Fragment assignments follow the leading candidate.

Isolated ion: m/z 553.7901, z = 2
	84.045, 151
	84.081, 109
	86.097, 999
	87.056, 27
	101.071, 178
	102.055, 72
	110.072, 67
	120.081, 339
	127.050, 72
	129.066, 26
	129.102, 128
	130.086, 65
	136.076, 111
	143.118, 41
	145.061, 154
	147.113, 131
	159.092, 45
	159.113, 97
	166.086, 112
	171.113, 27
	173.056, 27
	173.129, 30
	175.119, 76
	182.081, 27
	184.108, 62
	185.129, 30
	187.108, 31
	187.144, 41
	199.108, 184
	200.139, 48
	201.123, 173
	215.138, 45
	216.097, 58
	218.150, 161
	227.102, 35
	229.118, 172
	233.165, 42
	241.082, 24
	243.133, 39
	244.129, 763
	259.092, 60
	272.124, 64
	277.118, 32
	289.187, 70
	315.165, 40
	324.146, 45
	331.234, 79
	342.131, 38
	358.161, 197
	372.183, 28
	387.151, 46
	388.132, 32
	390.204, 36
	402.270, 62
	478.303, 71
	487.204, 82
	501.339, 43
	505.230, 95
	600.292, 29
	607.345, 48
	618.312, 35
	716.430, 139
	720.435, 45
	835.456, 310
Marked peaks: 84.045 -> imm(E-H2O), 84.081 -> imm(K-NH3), 86.097 -> imm(L/I), 102.055 -> imm(E), 120.081 -> imm(F), 129.102 -> y1-H2O, 130.086 -> y1-NH3, 145.061 -> a1, 147.113 -> y1, 173.056 -> b1, 185.129 -> internal LA, 200.139 -> y2-H2O, 201.123 -> y2-NH3, 215.138 -> internal LE-CO, 218.150 -> y2, 229.118 -> internal DL, 243.133 -> internal LE, 244.129 -> a2, 272.124 -> b2, 277.118 -> internal EF, 331.234 -> y3, 358.161 -> internal DLE, 387.151 -> b3, 390.204 -> internal LEF, 478.303 -> y4, 505.230 -> internal DLEF, 607.345 -> y5, 720.435 -> y6, 835.456 -> y7
Peptide: [Carbamidomethyl]-DVDLEFLAK
Confidence: moderate, 75%
Close rivals: D[Carbamidomethyl]VDLEFLAK [very low, 10%]
Protein match: Transitional endoplasmic reticulum ATPase (Vcp, Q01853); Taxon: Mus musculus

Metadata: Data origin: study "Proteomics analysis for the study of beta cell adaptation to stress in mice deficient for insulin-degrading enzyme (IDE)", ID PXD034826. Organism of origin: Mus musculus. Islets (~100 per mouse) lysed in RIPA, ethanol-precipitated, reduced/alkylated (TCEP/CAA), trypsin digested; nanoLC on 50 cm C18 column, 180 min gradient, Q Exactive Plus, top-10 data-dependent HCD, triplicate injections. Experimental condition: strain: NOD; material: pancreatic islets. The protease used was trypsin. Fragment m/z values are singly charged equivalents where a charge could be assigned, and as recorded otherwise.